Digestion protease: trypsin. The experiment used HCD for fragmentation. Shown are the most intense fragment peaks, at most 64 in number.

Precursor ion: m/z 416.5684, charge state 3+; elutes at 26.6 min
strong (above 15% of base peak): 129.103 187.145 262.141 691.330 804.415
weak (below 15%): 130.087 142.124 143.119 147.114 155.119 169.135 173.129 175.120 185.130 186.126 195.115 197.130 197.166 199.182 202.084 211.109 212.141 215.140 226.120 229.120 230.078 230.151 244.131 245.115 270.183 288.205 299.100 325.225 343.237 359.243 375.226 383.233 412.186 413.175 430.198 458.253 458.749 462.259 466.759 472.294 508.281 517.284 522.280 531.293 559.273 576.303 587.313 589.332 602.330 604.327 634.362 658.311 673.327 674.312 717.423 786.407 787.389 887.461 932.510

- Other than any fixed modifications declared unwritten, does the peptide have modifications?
  No modifications to list.

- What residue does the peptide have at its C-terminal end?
  K, lysine.

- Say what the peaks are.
  y(1)-H2O+ (129.10), y(1)-NH3+ (130.09), y(1)+ (147.11), a(2)+ (187.15), b(2)-H2O+ (197.13), NS internal (202.08), TK-H2O internal (212.14), b(2)+ (215.14), ID internal (229.12), DN internal (230.08), TK internal (230.15), y(2)-H2O+ (244.13), y(2)-NH3+ (245.12), y(2)+ (262.14), b(5)-H2O++ (270.18), LTK-H2O internal (325.23), LTK internal (343.24), y(3)+ (375.23), IDNS internal (430.20), y(4)+ (462.26), y(8)++ (466.76), y(9)-H2O++ (508.28), y(9)++ (517.28), y(5)-NH3+ (559.27), y(5)+ (576.30), y(6)+ (691.33), y(7)-H2O+ (786.41), y(7)-NH3+ (787.39), y(7)+ (804.42), y(8)+ (932.51)

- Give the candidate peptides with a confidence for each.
  TLTKIDNSLDK
Chance of being right: 99%

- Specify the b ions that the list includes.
  b2.